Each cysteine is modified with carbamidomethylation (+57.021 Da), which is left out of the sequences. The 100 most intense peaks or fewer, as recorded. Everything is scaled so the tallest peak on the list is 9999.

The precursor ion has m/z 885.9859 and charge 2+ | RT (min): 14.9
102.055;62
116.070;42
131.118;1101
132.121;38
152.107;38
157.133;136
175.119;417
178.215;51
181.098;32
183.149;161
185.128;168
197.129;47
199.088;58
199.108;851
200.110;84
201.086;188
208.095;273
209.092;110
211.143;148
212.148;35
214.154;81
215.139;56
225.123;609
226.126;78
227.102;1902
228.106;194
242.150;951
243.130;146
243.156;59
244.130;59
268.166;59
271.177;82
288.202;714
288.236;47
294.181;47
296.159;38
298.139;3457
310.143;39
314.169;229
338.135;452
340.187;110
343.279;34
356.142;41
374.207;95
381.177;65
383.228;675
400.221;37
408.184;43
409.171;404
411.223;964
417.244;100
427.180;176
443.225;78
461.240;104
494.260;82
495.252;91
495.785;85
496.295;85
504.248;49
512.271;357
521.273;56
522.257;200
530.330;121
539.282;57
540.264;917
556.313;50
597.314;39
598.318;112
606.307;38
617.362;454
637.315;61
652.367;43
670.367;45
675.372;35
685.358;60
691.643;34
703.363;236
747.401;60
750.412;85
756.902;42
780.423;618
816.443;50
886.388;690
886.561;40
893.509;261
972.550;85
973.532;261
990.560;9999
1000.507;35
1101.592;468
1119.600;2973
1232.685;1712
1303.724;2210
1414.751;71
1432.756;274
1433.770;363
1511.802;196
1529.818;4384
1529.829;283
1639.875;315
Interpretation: LQPEALEPIYSLELR (0.99)
Mods: none
Theoretical neutral mass: 1769.9564 Da
Precursor error: +0.5 ppm
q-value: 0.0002
Neutral mass: 1769.957 Da
Order not fixed by the main ion series: L1-Q2
Assignments: y1 175.119, y2 288.202, y3 417.244, y4 530.330, y5 617.362, y6 780.423, y7 893.509, y8 990.560, y8(2+) 495.785, y9 1119.600, y10 1232.685, y11 1303.724, y12 1432.756, y13 1529.818, b2 242.150, b5 539.282, b6 652.367, y2-NH3 271.177, y3-NH3 400.221, y8-H2O 972.550, y9-H2O 1101.592, y12-H2O 1414.751, y13-H2O 1511.802, y13-NH3(2+) 756.902, y14-H2O 1639.875, b2-NH3 225.123, b5-H2O 521.273, b5-NH3 522.257, b9-H2O 973.532, a2 214.154, internal AL-CO 157.133, internal PI-CO 183.149, internal AL 185.128, internal PE-CO 199.108, internal EA 201.086, internal PE-H2O 209.092, internal PI 211.143, internal PE 227.102, internal EAL-H2O 296.159, internal PEA 298.139, internal EAL 314.169, internal LEP 340.187, internal PIY 374.207, internal PEAL 411.223, internal PIYS 461.240, internal PEALE 540.264, internal PEALEP 637.315, internal PIYSLE 703.363, E immonium 102.055, internal PE-CO+i 200.110, internal PI+i 212.148, b2-NH3+i 226.126, internal PE+i 228.106, y12+i 1433.770

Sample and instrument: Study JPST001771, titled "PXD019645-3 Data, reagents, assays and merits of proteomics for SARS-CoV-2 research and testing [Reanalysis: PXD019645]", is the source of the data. Enzyme: trypsin. The instrument in this experiment was Orbitrap Fusion Lumos.